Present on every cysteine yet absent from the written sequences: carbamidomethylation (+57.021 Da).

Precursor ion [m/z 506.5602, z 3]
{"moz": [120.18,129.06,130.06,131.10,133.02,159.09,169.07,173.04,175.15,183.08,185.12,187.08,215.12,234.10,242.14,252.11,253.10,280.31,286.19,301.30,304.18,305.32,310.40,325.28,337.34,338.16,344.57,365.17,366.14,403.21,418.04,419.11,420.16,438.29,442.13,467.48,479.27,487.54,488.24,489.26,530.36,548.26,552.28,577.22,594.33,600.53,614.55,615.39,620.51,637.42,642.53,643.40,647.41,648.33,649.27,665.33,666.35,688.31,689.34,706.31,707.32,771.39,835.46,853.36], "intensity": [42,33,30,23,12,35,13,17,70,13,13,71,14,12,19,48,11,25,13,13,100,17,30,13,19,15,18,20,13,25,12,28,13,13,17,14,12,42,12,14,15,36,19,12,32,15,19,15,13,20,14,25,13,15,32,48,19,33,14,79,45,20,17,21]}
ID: GGHINDAFGTEDER (0.99)
PTMs: none
Formula: C62H92N20O25
Precursor mass error: +3.0 ppm
Share of listed intensity explained: 46%
Cleavages seen: 12 of 13
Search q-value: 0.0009
Precursor neutral mass: 1516.659 Da
Residues whose order the peaks leave open: G2-H3
Fragment ions: {"imm F": 120.18, "y1": 175.15, "b4^2": 183.08, "b3-18": 234.10, "b3": 252.11, "y2-18": 286.19, "y2": 304.18, "b4": 365.17, "y3": 419.11, "b5": 479.27, "y13^3": 487.54, "y4": 548.26, "y10^2 or b6-17": 577.22, "b6": 594.33, "y5": 649.27, "b7": 665.33, "b7+i": 666.35, "y6": 706.31, "y6+i": 707.32, "y7": 853.36}

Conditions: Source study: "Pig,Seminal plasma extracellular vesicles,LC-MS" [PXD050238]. Organism(s): Sus scrofa domesticus. Proteomics of seminal plasma extracellular vesicles from boars with extremely high or low sperm motility, to find protein biomarkers related to sperm motility. Twelve boars were studied, six per motility group. Recorded for this sample: strain: Yorkshire; material: seminal plasma extracellular vesicles; extract: ultracentrifugation-isolated vesicles, urea lysis, FASP trypsin digest. The peptides come from proteins digested with trypsin. Measured on Orbitrap Fusion (HCD). Fragment m/z values are accurate only to about 0.5.